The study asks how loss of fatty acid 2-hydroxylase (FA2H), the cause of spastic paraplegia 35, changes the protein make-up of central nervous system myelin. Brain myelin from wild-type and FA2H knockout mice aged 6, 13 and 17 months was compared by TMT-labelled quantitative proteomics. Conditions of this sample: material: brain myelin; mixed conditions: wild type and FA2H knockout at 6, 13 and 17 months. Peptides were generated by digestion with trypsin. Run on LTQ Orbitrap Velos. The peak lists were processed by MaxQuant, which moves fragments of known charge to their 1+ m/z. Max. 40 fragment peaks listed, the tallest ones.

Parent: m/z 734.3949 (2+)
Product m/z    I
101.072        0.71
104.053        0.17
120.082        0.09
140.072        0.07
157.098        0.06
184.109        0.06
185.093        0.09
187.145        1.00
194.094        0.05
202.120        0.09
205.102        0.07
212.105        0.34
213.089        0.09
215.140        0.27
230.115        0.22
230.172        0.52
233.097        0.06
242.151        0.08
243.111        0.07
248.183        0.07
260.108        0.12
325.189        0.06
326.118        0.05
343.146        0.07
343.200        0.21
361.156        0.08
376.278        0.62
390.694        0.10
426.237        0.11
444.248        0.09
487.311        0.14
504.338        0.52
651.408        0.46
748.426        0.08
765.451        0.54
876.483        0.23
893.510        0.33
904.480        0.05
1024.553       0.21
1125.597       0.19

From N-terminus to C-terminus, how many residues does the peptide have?
The peptide is 10 residues long.

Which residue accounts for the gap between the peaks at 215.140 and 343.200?
Spacing 128.060 -> glutamine (Q), residue mass 128.059.

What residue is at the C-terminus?
K = lysine.

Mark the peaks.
{"376.28": "y_1", "504.34": "y_2", "651.41": "y_3", "765.45": "y_4", "893.51": "y_5", "1024.55": "y_6", "1125.60": "y_7", "215.14": "b_2", "343.20": "b_3", "444.25": "b_4", "487.31": "y_2-NH3", "748.43": "y_4-NH3", "876.48": "y_5-NH3", "325.19": "b_3-H2O", "426.24": "b_4-H2O", "187.15": "a_2", "202.12": "internal QT-CO", "205.10": "internal TM-CO", "212.11": "internal QT-H2O", "230.12": "internal QT", "233.10": "internal TM", "242.15": "internal LQ", "243.11": "internal QN", "260.11": "internal MQ", "343.15": "internal QTM-H2O", "361.16": "internal QTM", "101.07": "imm(Q)", "104.05": "imm(M)", "120.08": "imm(F)", "230.17": "intact tag"}

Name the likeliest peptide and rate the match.
TLQTMQNFQK[TMT6plex]
Estimated probability: 99%
Close rivals: none in contention

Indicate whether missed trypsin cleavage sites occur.
No site was missed.